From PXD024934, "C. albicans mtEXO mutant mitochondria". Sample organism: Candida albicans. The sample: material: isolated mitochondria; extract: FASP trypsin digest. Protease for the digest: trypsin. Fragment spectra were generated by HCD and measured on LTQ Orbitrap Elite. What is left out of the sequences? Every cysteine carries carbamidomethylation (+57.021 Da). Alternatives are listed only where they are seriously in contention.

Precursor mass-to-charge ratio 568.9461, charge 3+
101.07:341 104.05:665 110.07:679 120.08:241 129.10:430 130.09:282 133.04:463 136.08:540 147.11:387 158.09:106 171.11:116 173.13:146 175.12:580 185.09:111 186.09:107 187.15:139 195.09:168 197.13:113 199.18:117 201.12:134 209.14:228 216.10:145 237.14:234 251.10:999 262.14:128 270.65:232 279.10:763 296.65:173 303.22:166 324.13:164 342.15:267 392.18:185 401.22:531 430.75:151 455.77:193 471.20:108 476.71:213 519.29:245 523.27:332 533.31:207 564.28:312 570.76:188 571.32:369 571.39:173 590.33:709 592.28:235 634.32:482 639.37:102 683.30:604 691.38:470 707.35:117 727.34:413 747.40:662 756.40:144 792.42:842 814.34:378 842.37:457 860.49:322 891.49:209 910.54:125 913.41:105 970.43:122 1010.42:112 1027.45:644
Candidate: HVGTQCMVTTGGTSLR
Conf.: 0.99
Elemental formula: C68H117N23O24S2
Precursor mass error: +4.8 ppm
Explained intensity: 39%
Backbone bonds with an ion: 9 of 15
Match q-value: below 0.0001
From protein: ATP-dependent RNA helicase DHH1 (DHH1, Q5AAW3)
Annotation:
y8+ 792.42
y6+ 590.33
imm H 110.07
imm M 104.05
b6+ 683.30
y1+ 175.12
y7+ 691.38
imm C(cam) 133.04
b7+ 814.34
imm Q 101.07
b5+ 523.27
b6++ 342.15
b2+ 237.14
a2+ 209.14
y9+ 891.49
y5+ 533.31
internal TGG 216.10
b5++ 262.14
y1-NH3+ 158.09
b8+ 913.41